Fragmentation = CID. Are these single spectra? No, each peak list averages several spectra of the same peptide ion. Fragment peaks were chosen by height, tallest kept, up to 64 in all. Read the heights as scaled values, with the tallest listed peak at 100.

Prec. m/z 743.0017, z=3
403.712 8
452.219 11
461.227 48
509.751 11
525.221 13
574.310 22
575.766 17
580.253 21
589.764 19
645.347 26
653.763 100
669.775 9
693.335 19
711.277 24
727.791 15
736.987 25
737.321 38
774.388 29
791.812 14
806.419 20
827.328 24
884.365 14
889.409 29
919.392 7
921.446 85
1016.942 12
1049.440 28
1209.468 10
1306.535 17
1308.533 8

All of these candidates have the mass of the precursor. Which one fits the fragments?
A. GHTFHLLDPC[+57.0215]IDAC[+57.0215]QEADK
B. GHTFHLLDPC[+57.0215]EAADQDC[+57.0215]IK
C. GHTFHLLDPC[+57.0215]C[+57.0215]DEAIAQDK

C fits best. Matched b and y fragment ions: 15 for A, 15 for B and 22 for C.

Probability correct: 99%
Explained peaks:
403.71 b7²⁺
452.22 b8-H2O²⁺
461.23 y4
509.75 b9²⁺
525.22 y9²⁺
574.31 y5
580.25 b5
589.76 b10²⁺
645.35 y6
653.76 y11²⁺
669.78 b11²⁺
693.34 b6
711.28 y12²⁺
736.99 precursor-H2O³⁺
737.32 precursor-NH3³⁺
774.39 y7
791.81 b13²⁺
806.42 b7
827.33 b14²⁺
884.37 y15-NH3²⁺
889.41 y8
919.39 b16²⁺
921.45 b8
1016.94 y17²⁺
1049.44 y9
1209.47 y10